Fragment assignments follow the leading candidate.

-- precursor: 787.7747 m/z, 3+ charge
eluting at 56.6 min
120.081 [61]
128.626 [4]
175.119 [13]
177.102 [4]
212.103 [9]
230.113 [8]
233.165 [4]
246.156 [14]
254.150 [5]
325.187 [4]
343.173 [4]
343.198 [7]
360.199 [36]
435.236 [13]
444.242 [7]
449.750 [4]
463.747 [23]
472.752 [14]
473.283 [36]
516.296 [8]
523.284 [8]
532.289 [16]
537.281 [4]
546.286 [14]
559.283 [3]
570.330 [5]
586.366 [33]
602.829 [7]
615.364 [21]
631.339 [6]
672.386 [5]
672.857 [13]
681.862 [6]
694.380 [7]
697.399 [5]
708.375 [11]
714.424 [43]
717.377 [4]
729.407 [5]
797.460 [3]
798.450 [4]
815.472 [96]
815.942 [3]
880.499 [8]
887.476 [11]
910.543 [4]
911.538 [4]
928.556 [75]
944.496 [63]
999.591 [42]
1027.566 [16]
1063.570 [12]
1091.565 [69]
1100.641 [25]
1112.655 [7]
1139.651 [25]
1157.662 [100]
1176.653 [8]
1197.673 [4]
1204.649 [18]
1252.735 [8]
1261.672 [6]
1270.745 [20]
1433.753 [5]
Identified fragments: y_1 at 175.119, y_2 at 246.156, y_3 at 360.199, y_4 at 473.283, y_5 at 586.366, y_6 at 714.424, y_7 at 815.472, y_8 at 928.556, y_9 at 999.591, y_10 at 1100.641, y_11 at 1157.662, y_12 at 1270.745, b_4 at 516.296, b_5 at 615.364, b_6 at 672.386, b_7 at 729.407, b_9 at 887.476, b_9++ at 444.242, b_10 at 944.496, b_10++ at 472.752, b_11 at 1091.565, b_11++ at 546.286, b_12 at 1204.649, b_12++ at 602.829, b_13 at 1261.672, b_13++ at 631.339, b_14++ at 681.862, b_15 at 1433.753, b_15++ at 717.377, y_3-NH3 at 343.173, y_6-NH3 at 697.399, y_7-H2O at 797.460, y_7-NH3 at 798.450, y_8-H2O at 910.543, y_8-NH3 at 911.538, y_11-H2O at 1139.651, y_11-H2O++ at 570.330, y_12-H2O at 1252.735, b_9-H2O++ at 435.236, b_10-CH4SO at 880.499, b_10-H2O++ at 463.747, b_11-CH4SO at 1027.566, b_11-H2O++ at 537.281, b_13-CH4SO at 1197.673, b_14-H2O++ at 672.857, b_15-H2O++ at 708.375, a_11 at 1063.570, a_12 at 1176.653, int TQ-H2O at 212.103, int TQ at 230.113, int LTQ-H2O at 325.187, int LTQ at 343.198, imm. F at 120.081
Sequence: M[+15.9949]RVLVGGGTGFIGTALTQLLNAR [99%]
Calculated mass: 2360.2998 Da
Precursor error: +1.0 ppm
Share of listed intensity explained: 94%
Bonds covered: 18 of 22
Protein match: Epimerase family protein SDR39U1 (SDR39U1, Q9NRG7)
Location: 1-23
Organism: Homo sapiens
Measured neutral mass: 2360.302 Da

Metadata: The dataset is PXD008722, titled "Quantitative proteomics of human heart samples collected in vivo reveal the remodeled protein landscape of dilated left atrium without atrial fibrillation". The sample derives from Homo sapiens. Sample conditions: material: right atrium biopsy; clinical group: mitral valve regurgitation; fraction: 8. Protein digestion was performed with trypsin. The peptide ions were fragmented by HCD; the mass spectrometer was Q Exactive.